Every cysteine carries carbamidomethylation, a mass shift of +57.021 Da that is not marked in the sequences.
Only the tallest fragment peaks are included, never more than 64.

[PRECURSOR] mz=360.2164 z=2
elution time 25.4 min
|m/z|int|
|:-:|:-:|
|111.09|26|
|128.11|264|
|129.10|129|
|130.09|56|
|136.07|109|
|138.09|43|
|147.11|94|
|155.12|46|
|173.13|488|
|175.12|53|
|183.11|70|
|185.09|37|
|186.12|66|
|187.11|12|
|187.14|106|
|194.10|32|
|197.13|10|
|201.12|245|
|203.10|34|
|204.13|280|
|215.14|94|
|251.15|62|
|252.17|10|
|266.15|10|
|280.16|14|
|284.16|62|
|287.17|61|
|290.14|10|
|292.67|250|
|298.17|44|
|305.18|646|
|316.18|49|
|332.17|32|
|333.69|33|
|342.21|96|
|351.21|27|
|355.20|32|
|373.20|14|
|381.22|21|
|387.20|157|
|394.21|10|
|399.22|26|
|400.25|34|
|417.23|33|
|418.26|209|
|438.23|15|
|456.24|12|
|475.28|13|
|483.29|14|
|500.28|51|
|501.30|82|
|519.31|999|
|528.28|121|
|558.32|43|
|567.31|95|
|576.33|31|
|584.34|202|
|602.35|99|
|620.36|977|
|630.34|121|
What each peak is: 519.31 y5, 620.36 y6, 305.18 y3, 173.13 a2, 204.13 y2, 201.12 b2, 418.26 y4, 129.10 y1-H2O, 187.14 TL-CO internal, 602.35 y6-H2O, 215.14 TL internal, 147.11 y1, 501.30 y5-H2O, 183.11 b2-H2O, 186.12 y2-H2O, 251.15 y5-H2O^2, 284.16 b3-H2O, 287.17 y3-H2O, 130.09 y1-NH3, 316.18 TTL internal, 298.17 TTL-H2O internal, 185.09 TT-H2O internal, 400.25 y4-H2O, 203.10 TT internal, 417.23 TTLT internal, 351.21 precursor-H2O^2, 373.20 TLTG internal, 187.11 y2-NH3, 197.13 TL-H2O internal
Interpretation: VTTLTGK
Estimated probability: 0.99
Other candidates: none found
Bonds covered: 6 of 6
Organism: Homo sapiens
Precursor neutral mass: 718.418 Da
Order not shown by the fragments: none

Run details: The sample was sourced from Homo sapiens. Proteins were subjected to digestion with trypsin. Tandem mass spectra were obtained by HCD.